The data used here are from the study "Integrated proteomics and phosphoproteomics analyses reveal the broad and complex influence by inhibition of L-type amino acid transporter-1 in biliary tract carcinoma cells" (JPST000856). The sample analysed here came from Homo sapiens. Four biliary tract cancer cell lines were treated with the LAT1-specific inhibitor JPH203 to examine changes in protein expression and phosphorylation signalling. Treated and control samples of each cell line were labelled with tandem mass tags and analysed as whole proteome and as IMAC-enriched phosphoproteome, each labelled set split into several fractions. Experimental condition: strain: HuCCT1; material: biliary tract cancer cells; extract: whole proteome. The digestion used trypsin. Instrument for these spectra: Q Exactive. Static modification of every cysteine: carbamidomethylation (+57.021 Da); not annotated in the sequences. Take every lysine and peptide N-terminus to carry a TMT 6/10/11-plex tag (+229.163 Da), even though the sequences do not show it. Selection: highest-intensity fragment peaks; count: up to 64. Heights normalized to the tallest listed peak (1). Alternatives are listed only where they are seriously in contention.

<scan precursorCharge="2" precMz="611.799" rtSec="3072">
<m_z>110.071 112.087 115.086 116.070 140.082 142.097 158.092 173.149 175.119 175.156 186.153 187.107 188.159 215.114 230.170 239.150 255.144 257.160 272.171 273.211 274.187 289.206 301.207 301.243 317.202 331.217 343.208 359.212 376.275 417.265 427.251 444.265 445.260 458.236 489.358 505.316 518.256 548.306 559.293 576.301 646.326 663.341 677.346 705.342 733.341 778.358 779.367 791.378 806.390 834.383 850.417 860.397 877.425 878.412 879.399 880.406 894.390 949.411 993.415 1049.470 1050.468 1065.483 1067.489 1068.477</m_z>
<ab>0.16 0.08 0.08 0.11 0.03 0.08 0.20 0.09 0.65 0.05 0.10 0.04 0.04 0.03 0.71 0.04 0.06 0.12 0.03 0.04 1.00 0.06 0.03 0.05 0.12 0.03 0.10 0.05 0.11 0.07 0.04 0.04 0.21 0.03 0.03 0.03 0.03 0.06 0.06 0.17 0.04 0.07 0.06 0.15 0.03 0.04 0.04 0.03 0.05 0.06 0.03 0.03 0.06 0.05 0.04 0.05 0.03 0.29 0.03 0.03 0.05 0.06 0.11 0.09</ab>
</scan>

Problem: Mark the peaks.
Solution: 175.119 -> y1 +R; 274.187 -> y2 +V; 518.256 -> y4 +ED; 317.202 -> b1 +S; 445.260 -> b2 +Q; 576.301 -> b3 +M; 705.342 -> b4 +E; 834.383 -> b5 +E; 949.411 -> b6 +D; 158.092 -> y1-NH3; 257.160 -> y2-NH3; 427.251 -> b2-H2O; 289.206 -> a1; 417.265 -> a2; 548.306 -> a3; 677.346 -> a4; 806.390 -> a5; 112.087 -> imm R-NH3; 230.170 -> intact tag

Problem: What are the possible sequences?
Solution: SQMEEDVR (prob. 99%)

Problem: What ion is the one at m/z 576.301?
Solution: Ion b3 is the peak at m/z 576.301: the first 3 residues (SQM), charge 1+.

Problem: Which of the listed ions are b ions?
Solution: b1, b2, b3, b4, b5 and b6.

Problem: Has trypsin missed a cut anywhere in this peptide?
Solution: It has none.